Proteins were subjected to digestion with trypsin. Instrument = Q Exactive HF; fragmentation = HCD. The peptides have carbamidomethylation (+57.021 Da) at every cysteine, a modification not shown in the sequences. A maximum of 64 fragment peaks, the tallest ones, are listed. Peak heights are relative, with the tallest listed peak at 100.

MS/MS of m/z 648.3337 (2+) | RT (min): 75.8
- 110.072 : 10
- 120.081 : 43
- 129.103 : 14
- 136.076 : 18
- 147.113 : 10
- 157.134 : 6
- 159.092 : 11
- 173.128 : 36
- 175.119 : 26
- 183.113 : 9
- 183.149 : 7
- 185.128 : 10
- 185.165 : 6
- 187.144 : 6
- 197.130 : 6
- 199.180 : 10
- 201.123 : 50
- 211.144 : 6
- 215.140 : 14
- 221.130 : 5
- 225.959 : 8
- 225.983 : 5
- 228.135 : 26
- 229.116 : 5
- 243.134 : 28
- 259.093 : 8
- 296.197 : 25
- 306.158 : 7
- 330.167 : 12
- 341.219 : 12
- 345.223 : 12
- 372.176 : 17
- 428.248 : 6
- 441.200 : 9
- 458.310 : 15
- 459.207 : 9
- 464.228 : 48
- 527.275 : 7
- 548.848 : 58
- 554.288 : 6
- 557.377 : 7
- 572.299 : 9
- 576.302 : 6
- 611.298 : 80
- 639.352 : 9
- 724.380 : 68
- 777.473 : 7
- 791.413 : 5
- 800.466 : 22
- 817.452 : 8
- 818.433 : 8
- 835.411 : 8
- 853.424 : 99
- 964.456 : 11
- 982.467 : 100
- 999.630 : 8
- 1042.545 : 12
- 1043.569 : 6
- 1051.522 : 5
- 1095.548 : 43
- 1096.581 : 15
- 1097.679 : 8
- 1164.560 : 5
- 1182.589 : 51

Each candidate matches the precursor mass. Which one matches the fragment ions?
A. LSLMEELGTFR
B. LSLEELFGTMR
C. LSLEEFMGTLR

B fits best.

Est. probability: 0.90
What each peak is: immonium F (120.081), a2+ (173.128), y1+ (175.119), b2-H2O+ (183.113), b2+ (201.123), int. LE-CO (215.140), int. LE (243.134), int. EE (259.093), b3-H2O+ (296.197), y2+ (306.158), int. SLE (330.167), int. LEE (372.176), int. SLEE (459.207), y4+ (464.228), b5-H2O+ (554.288), b5+ (572.299), y5+ (611.298), y6+ (724.380), y7-H2O+ (835.411), y7+ (853.424), y8-H2O+ (964.456), y8+ (982.467), y9+ (1095.548), y10-H2O+ (1164.560), y10+ (1182.589)
Probably mixed in: LNIISNLDCVNEVIGIR (3+, m/z 648.02): b2+ (228.135), b3+ (341.219), y3+ (345.223), y4+ (458.310), y5+ (557.377), y7+ (800.466)